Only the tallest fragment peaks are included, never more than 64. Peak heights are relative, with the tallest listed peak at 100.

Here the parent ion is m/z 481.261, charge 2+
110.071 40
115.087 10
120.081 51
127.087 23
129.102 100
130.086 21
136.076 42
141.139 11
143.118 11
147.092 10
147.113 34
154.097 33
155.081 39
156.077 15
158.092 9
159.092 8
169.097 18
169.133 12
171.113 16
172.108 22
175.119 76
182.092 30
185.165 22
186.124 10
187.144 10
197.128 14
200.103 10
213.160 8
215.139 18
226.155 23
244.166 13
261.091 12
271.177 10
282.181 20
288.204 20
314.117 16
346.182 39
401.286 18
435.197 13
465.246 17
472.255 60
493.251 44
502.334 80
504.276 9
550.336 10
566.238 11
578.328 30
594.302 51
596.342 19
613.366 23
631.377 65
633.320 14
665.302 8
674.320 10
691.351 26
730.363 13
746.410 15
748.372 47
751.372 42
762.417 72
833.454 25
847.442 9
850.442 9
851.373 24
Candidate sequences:
1) QAMETIIR [high, 99%]
Molecular formula: C40H72N12O13S
Bond coverage: 7 of 7
Order not fixed by the main ion series: none
What each peak is:
m/z 158.092: y1-NH3+
m/z 172.108: a2+
m/z 175.119: y1+
m/z 182.092: b2-H2O+
m/z 200.103: b2+
m/z 271.177: y2-NH3+
m/z 288.204: y2+
m/z 314.117: b3-NH3+
m/z 401.286: y3+
m/z 472.255: prec-H2O++
m/z 502.334: y4+
m/z 613.366: y5-H2O+
m/z 631.377: y5+
m/z 674.320: b6+
m/z 762.417: y6+
m/z 833.454: y7+

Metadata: enzyme=trypsin. Spectra were acquired by HCD fragmentation; the instrument was Orbitrap Exploris 480.